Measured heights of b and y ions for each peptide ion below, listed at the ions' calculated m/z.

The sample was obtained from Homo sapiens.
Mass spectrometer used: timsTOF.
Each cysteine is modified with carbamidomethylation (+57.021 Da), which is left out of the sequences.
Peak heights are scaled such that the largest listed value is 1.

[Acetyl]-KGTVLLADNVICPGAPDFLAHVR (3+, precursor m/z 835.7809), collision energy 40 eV
274.187 / 0.90 y2
329.182 / 0.35 b3
411.246 / 0.69 y3
428.250 / 0.06 b4
429.235 / 0.24 y7++
477.761 / 0.51 y8++
477.766 / 0.78 b9++
482.283 / 0.54 y4
527.301 / 0.60 b10++
541.791 / 0.72 y10++
590.317 / 0.95 y11++
595.367 / 0.39 y5
670.332 / 0.58 y12++
726.874 / 0.54 y13++
742.436 / 0.40 y6
840.483 / 0.27 b8
857.463 / 0.83 y7
954.516 / 0.58 y8
954.525 / 1.00 b9
1025.553 / 0.46 y9
1053.594 / 0.35 b10
1082.574 / 0.27 y10
1116.578 / 0.33 b21++
1166.678 / 0.14 b11
1179.627 / 0.37 y11
1339.658 / 0.08 y12

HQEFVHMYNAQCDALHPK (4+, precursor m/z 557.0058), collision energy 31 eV
244.166 / 0.50 y2
266.125 / 0.68 b2
381.224 / 0.88 y3
389.685 / 0.89 b6++
395.167 / 0.40 b3
455.205 / 0.77 b7++
494.309 / 0.46 y4
536.737 / 0.78 b8++
542.236 / 0.46 b4
565.346 / 0.63 y5
593.759 / 1.00 b9++
629.277 / 0.71 b10++
641.304 / 0.86 b5
680.373 / 0.63 y6
693.306 / 0.75 b11++
778.363 / 0.87 b6
830.835 / 0.95 b13++
840.403 / 0.75 y7
842.390 / 0.25 y14++
909.404 / 0.32 b7

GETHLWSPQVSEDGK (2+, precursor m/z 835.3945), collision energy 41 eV
204.134 / 0.62 y2
425.178 / 0.31 b4
538.262 / 0.60 b5
634.304 / 0.55 y6
724.341 / 0.44 b6
811.373 / 1.00 b7
946.448 / 0.37 y9
1132.527 / 0.66 y10
1245.611 / 0.43 y11

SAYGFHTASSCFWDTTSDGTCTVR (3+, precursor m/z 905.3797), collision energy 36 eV
274.187 / 0.33 y2
375.235 / 0.83 y3
448.201 / 0.44 y8++
535.266 / 0.46 y4
549.248 / 0.64 y10++
606.762 / 0.53 y11++
636.313 / 0.54 y5
658.772 / 0.56 b12++
663.289 / 0.56 b6
693.335 / 0.69 y6
699.801 / 0.58 y12++
751.812 / 0.64 b13++
764.336 / 0.40 b7
808.362 / 0.39 y7
809.325 / 0.41 b14++
835.373 / 0.13 b8
853.351 / 1.00 y14++
859.849 / 0.66 b15++
895.394 / 0.67 y8
896.867 / 0.67 y15++
910.373 / 0.53 b16++
922.405 / 0.47 b9
996.441 / 0.38 y9
1009.437 / 0.86 b10
1011.402 / 0.50 b18++
1026.425 / 0.45 y18++
1097.489 / 0.33 y10
1169.468 / 0.27 b11
1197.000 / 0.49 y21++
1212.516 / 0.37 y11
1220.976 / 0.46 b22++
1270.510 / 0.58 b23++
1398.595 / 0.44 y12

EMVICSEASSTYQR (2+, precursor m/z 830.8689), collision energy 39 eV
360.159 / 0.99 b3
473.243 / 0.89 b4
567.289 / 0.91 y4
654.321 / 0.68 y5
741.353 / 1.00 y6
812.390 / 0.53 y7
941.432 / 0.91 y8
1188.495 / 0.12 y10
1301.579 / 1.00 y11

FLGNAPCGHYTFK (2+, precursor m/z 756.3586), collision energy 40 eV
294.181 / 0.57 y2
318.181 / 0.19 b3
395.229 / 0.33 y3
432.224 / 0.35 b4
503.261 / 0.32 b5
558.292 / 0.43 y4
600.314 / 0.16 b6
695.351 / 0.27 y5
752.373 / 0.57 y6
760.345 / 0.39 b7
912.403 / 0.33 y7
954.425 / 0.17 b9
1009.456 / 1.00 y8
1080.493 / 0.25 y9
1194.536 / 0.17 y10
1218.536 / 0.28 b11
1251.557 / 0.49 y11
1365.604 / 0.16 b12

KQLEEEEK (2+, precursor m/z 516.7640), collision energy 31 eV
276.155 / 0.41 y2
405.198 / 0.27 y3
499.287 / 0.64 b4
534.241 / 0.44 y4
628.330 / 0.75 b5
663.283 / 1.00 y5
757.373 / 0.75 b6
776.367 / 0.33 y6
886.415 / 0.83 b7
904.426 / 0.44 y7

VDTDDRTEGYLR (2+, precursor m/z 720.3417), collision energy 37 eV
288.203 / 0.11 y2
451.266 / 0.61 y3
508.288 / 0.69 y4
738.378 / 1.00 y6
803.353 / 0.52 b7
932.396 / 0.73 b8
1009.506 / 0.56 y8
1225.581 / 0.10 y10

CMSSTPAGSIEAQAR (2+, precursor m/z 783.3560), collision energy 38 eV
292.078 / 0.31 b2
374.215 / 0.26 y3
379.110 / 0.35 b3
445.252 / 0.63 y4
466.142 / 0.33 b4
567.190 / 0.31 b5
574.294 / 0.46 y5
664.243 / 0.06 b6
774.410 / 0.37 y7
831.432 / 0.27 y8
902.469 / 0.18 y9
992.418 / 0.14 b10
999.522 / 1.00 y10
1100.569 / 0.27 y11
1187.601 / 0.27 y12
1274.634 / 0.17 y13

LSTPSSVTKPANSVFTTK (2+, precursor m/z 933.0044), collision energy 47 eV
349.208 / 0.63 y3
486.256 / 0.87 b5
496.277 / 0.74 y4
595.345 / 1.00 y5
672.356 / 0.13 b7
682.377 / 0.29 y6
901.499 / 0.84 b9
964.510 / 0.83 y9
1193.652 / 0.67 y11
1369.732 / 0.61 b14

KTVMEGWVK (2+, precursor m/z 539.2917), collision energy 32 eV
246.181 / 0.88 y2
589.301 / 0.42 b5
618.325 / 0.67 y5
646.323 / 0.86 b6
749.365 / 0.70 y6
832.402 / 0.40 b7
848.433 / 1.00 y7
931.471 / 0.31 b8
949.481 / 0.41 y8

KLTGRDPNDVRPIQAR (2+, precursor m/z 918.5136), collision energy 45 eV
487.299 / 1.00 y4
556.357 / 0.34 b5
671.383 / 0.87 b6
839.521 / 0.78 y7
997.506 / 0.78 b9
1165.644 / 0.93 y10

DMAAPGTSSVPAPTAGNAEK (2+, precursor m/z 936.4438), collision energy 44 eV
247.075 / 0.32 b2
318.112 / 0.42 b3
347.193 / 0.16 y3
389.149 / 0.35 b4
461.235 / 1.00 y4
486.202 / 0.95 b5
518.257 / 0.37 y5
589.294 / 0.33 y6
644.271 / 0.64 b7
787.394 / 0.27 y8
818.335 / 0.54 b9
858.432 / 0.07 y9
917.403 / 0.63 b10
955.484 / 0.48 y10
1054.553 / 0.34 y11
1141.585 / 0.33 y12
1228.617 / 0.33 y13
1386.686 / 0.52 y15
1483.739 / 0.37 y16

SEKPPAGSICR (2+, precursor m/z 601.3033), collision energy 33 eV
345.177 / 0.29 b3
442.230 / 0.43 b4
448.234 / 0.25 y3
535.266 / 0.22 y4
592.287 / 0.45 y5
663.324 / 0.36 y6
760.377 / 0.76 y7
857.430 / 1.00 y8
985.525 / 0.13 y9
1027.488 / 0.13 b10